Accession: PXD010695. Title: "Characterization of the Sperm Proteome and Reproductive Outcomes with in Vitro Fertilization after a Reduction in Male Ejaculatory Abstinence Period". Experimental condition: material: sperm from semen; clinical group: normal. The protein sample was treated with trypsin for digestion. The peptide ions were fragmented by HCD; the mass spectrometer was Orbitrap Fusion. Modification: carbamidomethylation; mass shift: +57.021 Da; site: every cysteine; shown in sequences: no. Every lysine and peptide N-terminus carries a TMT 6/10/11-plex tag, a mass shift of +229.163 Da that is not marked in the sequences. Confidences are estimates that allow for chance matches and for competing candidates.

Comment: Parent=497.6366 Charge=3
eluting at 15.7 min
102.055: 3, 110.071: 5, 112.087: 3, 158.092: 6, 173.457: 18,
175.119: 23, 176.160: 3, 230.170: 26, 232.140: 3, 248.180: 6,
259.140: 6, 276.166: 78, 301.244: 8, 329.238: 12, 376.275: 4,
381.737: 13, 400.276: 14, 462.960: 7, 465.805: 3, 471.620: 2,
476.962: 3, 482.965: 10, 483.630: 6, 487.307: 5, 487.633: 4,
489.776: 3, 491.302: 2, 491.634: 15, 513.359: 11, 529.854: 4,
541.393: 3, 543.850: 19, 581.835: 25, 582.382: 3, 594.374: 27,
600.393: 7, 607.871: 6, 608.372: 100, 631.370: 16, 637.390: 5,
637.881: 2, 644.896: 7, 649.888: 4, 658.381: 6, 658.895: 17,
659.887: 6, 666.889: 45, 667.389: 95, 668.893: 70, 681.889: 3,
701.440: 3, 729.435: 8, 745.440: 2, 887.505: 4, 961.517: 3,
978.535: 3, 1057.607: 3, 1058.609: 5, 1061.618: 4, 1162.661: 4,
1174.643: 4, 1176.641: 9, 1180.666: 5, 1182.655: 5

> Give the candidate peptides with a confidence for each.
- VALSEKETR, probability 99%

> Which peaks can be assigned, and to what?
b7^2 (608.372), y2 (276.166), cleaved tag (230.170), y8^2 (581.835), y1 (175.119), b6^2 (543.850), b8^2 (658.895), precursor-18^3 (491.634), b2 (400.276), y4^2 (381.737), b1 (329.238), b3 (513.359), b5 (729.435), a1 (301.244), b4 (600.393), y1-17 (158.092), y2-17 (259.140), internal EK (487.307), y8 (1162.661), b8-18^2 (649.888), y6-17 (961.517), a5 (701.440), y6^2 (489.776), immonium R-17 (112.087), immonium E (102.055), y6 (978.535), b4-18 (582.382), y4-17 (745.440)

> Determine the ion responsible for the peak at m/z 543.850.
The peak at m/z 543.850 is assigned to b6^2, which represents the first 6 residues (VALSEK), charge 2+.

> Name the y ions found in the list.
y1, y2, y4, y6 and y8.

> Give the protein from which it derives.
Phosphorylase b kinase gamma catalytic chain, liver/testis isoform (PHKG2, P15735), residues 123 to 131.